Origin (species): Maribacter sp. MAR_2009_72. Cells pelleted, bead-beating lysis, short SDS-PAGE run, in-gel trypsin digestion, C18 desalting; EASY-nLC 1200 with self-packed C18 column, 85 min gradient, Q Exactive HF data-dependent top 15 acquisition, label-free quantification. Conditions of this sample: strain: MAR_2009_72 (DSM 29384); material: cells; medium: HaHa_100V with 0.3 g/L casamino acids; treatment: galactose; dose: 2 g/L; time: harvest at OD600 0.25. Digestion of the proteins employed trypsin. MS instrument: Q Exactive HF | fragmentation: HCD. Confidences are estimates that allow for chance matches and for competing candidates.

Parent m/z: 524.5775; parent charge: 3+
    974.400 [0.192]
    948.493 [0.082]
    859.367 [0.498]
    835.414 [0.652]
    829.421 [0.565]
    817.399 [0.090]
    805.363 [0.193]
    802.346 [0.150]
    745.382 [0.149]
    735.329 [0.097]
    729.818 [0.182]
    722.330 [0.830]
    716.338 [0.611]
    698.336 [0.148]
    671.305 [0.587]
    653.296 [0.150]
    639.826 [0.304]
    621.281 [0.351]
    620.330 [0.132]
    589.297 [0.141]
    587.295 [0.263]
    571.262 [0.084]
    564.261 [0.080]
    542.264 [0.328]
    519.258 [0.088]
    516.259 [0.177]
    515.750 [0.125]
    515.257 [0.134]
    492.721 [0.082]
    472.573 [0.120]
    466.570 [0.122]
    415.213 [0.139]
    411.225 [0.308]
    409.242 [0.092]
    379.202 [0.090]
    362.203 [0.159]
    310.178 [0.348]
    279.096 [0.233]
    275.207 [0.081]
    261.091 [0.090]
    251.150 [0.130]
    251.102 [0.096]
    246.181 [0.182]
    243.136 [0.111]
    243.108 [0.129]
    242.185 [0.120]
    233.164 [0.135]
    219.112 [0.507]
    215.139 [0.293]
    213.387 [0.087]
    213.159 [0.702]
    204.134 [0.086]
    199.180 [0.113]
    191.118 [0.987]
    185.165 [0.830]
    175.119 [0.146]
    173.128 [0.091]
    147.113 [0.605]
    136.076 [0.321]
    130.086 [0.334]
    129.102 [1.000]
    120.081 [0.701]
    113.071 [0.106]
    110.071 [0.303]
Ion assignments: 147.113 (y1) | 310.178 (y2) | 411.225 (y3) | 542.264 (y4) | 671.305 (y5) | 802.346 (y6) | 859.367 (y7) | 974.400 (y8) | 729.818 (y12++) | 242.185 (b2) | 129.102 (y1-H2O) | 130.086 (y1-NH3) | 653.296 (y5-H2O) | 136.076 (immonium Y)
Possible sequences:
1. LKNQNN[Deamidated]GMEMTYK (confidence 0.85)
2. LKN[Deamidated]QNNGMEMTYK (confidence 0.05)
The site of the modification is ambiguous.
Chemical formula: C65H106N18O23S2
Calculated mass: 1570.7120 Da
Precursor mass error: -0.8 ppm
Protein: Transcription elongation factor GreA (greA, A0A1H4K8V8)
Residues the ladder does not order: N3-N5